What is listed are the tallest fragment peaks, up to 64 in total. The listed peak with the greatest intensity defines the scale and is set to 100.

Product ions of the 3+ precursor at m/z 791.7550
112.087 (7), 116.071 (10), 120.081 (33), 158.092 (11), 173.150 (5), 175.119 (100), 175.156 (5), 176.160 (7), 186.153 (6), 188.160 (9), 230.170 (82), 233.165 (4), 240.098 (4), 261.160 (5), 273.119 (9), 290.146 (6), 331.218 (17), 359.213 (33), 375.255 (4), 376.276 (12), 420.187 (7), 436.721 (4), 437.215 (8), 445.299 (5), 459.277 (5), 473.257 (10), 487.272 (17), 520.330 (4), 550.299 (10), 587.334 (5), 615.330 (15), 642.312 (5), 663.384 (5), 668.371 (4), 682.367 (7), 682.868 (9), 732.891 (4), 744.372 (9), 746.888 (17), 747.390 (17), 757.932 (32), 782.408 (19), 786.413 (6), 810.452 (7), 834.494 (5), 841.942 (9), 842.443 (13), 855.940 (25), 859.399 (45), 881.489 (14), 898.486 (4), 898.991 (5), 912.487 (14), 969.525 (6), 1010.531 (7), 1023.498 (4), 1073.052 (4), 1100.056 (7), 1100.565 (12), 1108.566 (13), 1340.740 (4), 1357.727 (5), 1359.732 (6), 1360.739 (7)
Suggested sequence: [TMT6plex]-EQQEDFK[TMT6plex]EAFLLFDR
Assignment confidence: very strong
Modifications: a TMT 6/10/11-plex tag on the N-terminus and a TMT 6/10/11-plex tag on K7
Molecular formula: C103[13C]8H167N23[15N]2O32
Theoretical neutral mass: 2372.2418 Da
Explained intensity: 74%
Cleavages seen: 13 of 14
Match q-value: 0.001
Source protein: Myosin light chain 1/3, skeletal muscle isoform (Myl1, P05977)
Position in protein: 44-58
Observed mass: 2372.243 Da
Marked peaks: 112.087: immonium R-17 | 120.081: immonium F | 158.092: y1-17 | 175.119: y1 | 230.170: cleaved tag | 233.165: int FL-28 | 261.160: int FL | 273.119: y2-17 | 290.146: y2 | 331.218: a1 | 359.213: b1 | 420.187: y3-17 | 437.215: y3 | 459.277: a2 | 487.272: b2 | 550.299: y4 | 587.334: a3 | 615.330: b3 | 663.384: y5 | 682.367: b7^2 | 682.868: b7^2+i | 744.372: b4 | 746.888: b8^2 | 747.390: b8^2+i | 757.932: y10^2 | 782.408: b9^2 | 810.452: y6 | 855.940: b10^2 | 859.399: b5 | 881.489: y7 | 912.487: b11^2 | 1010.531: y8

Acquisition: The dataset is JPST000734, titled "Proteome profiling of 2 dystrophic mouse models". Source species: Mus musculus. Sample conditions: strain: C57BL/6 background; material: tibialis anterior muscle; health: mixed: healthy and Duchenne muscular dystrophy models; multiplexed genotypes: wild type, mdx, mdx52 (3 mice each); fraction: IEF fraction 09. Digestion protease: trypsin. The peptide ions were fragmented by HCD; the mass spectrometer was Q Exactive.